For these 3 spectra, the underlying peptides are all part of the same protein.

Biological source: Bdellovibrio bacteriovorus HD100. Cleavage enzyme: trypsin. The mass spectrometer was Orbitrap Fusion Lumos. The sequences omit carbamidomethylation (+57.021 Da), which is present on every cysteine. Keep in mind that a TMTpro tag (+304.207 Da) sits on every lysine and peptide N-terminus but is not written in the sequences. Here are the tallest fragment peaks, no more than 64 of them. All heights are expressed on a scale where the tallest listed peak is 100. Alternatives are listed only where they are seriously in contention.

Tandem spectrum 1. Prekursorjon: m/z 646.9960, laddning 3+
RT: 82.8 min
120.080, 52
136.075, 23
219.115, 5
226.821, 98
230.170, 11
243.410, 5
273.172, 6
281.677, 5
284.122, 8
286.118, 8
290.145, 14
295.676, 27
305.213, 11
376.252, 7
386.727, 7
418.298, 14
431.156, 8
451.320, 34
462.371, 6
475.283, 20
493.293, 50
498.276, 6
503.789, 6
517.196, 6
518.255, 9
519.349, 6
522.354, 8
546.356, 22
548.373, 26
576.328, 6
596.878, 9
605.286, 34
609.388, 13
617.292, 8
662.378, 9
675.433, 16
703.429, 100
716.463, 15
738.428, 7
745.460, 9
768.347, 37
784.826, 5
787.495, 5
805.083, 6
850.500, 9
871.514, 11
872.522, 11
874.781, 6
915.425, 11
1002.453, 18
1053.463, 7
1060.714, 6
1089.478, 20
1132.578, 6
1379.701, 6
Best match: TSPLFSSFYSVEDR
P(correct): 0.99
Could also be: none in contention
Annotated peaks:
120.080, 52 (F immonium)
136.075, 23 (Y immonium)
219.115, 5 (unknown)
226.821, 98 (unknown)
230.170, 11 (unknown)
243.410, 5 (unknown)
273.172, 6 (unknown)
281.677, 5 (unknown)
284.122, 8 (unknown)
286.118, 8 (unknown)
290.145, 14 (y2)
295.676, 27 (unknown)
305.213, 11 (whole tag)
376.252, 7 (unknown)
386.727, 7 (unknown)
418.298, 14 (unknown)
431.156, 8 (unknown)
451.320, 34 (unknown)
462.371, 6 (unknown)
475.283, 20 (b2-H2O)
493.293, 50 (b2)
498.276, 6 (unknown)
503.789, 6 (unknown)
517.196, 6 (unknown)
518.255, 9 (y4)
519.349, 6 (unknown)
522.354, 8 (unknown)
546.356, 22 (unknown)
548.373, 26 (unknown)
576.328, 6 (unknown)
596.878, 9 (unknown)
605.286, 34 (y5)
609.388, 13 (unknown)
617.292, 8 (unknown)
662.378, 9 (unknown)
675.433, 16 (a4)
703.429, 100 (b4)
716.463, 15 (unknown)
738.428, 7 (unknown)
745.460, 9 (unknown)
768.347, 37 (y6)
784.826, 5 (unknown)
787.495, 5 (unknown)
805.083, 6 (unknown)
850.500, 9 (b5)
871.514, 11 (unknown)
872.522, 11 (unknown)
874.781, 6 (unknown)
915.425, 11 (y7)
1002.453, 18 (y8)
1053.463, 7 (unknown)
1060.714, 6 (unknown)
1089.478, 20 (y9)
1132.578, 6 (unknown)
1379.701, 6 (unknown)

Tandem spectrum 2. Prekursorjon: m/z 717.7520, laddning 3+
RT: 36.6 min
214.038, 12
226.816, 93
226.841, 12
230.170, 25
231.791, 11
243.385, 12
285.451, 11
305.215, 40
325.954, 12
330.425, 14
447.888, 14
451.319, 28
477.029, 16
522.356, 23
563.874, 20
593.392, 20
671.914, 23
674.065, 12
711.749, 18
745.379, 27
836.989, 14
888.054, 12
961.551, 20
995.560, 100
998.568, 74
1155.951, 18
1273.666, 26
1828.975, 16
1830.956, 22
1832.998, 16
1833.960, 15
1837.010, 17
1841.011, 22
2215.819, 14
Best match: SSTQTTDKTAAK
P(correct): 0.99
Could also be: none in contention
Annotated peaks:
214.038, 12 (unknown)
226.816, 93 (unknown)
226.841, 12 (unknown)
230.170, 25 (unknown)
231.791, 11 (unknown)
243.385, 12 (unknown)
285.451, 11 (unknown)
305.215, 40 (whole tag)
325.954, 12 (unknown)
330.425, 14 (unknown)
447.888, 14 (unknown)
451.319, 28 (y1)
477.029, 16 (unknown)
522.356, 23 (y2)
563.874, 20 (y5 2+)
593.392, 20 (y3)
671.914, 23 (y7 2+)
674.065, 12 (unknown)
711.749, 18 (prec-H2O 3+)
745.379, 27 (unknown)
836.989, 14 (y10 2+)
888.054, 12 (unknown)
961.551, 20 (unknown)
995.560, 100 (unknown)
998.568, 74 (unknown)
1155.951, 18 (unknown)
1273.666, 26 (unknown)
1828.975, 16 (unknown)
1830.956, 22 (unknown)
1832.998, 16 (unknown)
1833.960, 15 (unknown)
1837.010, 17 (unknown)
1841.011, 22 (unknown)
2215.819, 14 (unknown)

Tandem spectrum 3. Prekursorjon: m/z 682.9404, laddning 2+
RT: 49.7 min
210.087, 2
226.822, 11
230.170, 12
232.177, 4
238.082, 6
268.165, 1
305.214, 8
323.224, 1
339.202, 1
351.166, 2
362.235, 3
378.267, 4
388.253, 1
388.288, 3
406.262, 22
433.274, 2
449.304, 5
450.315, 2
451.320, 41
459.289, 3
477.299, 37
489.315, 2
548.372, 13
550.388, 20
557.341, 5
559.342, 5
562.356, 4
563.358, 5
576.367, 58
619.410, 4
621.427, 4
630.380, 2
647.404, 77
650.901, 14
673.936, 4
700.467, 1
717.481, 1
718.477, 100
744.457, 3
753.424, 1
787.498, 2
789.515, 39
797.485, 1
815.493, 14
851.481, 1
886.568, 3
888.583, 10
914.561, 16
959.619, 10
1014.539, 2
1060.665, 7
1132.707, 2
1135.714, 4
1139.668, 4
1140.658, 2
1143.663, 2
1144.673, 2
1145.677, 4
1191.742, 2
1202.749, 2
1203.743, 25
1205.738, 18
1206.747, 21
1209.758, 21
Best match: TAVAPAVK
P(correct): 0.99
Could also be: none in contention
Annotated peaks:
210.087, 2 (unknown)
226.822, 11 (unknown)
230.170, 12 (unknown)
232.177, 4 (unknown)
238.082, 6 (unknown)
268.165, 1 (internal-VAP)
305.214, 8 (whole tag)
323.224, 1 (unknown)
339.202, 1 (internal-AVAP)
351.166, 2 (unknown)
362.235, 3 (unknown)
378.267, 4 (a1)
388.253, 1 (unknown)
388.288, 3 (unknown)
406.262, 22 (b1)
433.274, 2 (unknown)
449.304, 5 (a2)
450.315, 2 (unknown)
451.320, 41 (y1)
459.289, 3 (b2-H2O)
477.299, 37 (b2)
489.315, 2 (unknown)
548.372, 13 (a3)
550.388, 20 (y2)
557.341, 5 (unknown)
559.342, 5 (unknown)
562.356, 4 (unknown)
563.358, 5 (unknown)
576.367, 58 (b3)
619.410, 4 (a4)
621.427, 4 (y3)
630.380, 2 (unknown)
647.404, 77 (b4)
650.901, 14 (unknown)
673.936, 4 (prec-H2O 2+)
700.467, 1 (y4-H2O)
717.481, 1 (unknown)
718.477, 100 (y4)
744.457, 3 (b5)
753.424, 1 (unknown)
787.498, 2 (a6)
789.515, 39 (y5)
797.485, 1 (b6-H2O)
815.493, 14 (b6)
851.481, 1 (unknown)
886.568, 3 (a7)
888.583, 10 (y6)
914.561, 16 (b7)
959.619, 10 (y7)
1014.539, 2 (unknown)
1060.665, 7 (unknown)
1132.707, 2 (unknown)
1135.714, 4 (unknown)
1139.668, 4 (unknown)
1140.658, 2 (unknown)
1143.663, 2 (unknown)
1144.673, 2 (unknown)
1145.677, 4 (unknown)
1191.742, 2 (unknown)
1202.749, 2 (unknown)
1203.743, 25 (unknown)
1205.738, 18 (unknown)
1206.747, 21 (unknown)
1209.758, 21 (unknown)

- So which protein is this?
  DUF3108 domain-containing protein (Bd1501, Q6MMX2).

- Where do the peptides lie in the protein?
  SSTQTTDKTAAK (80-91), TAVAPAVK (100-107), TSPLFSSFYSVEDR (193-206).

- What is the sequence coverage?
  Out of 378 residues, 34; that is 9%.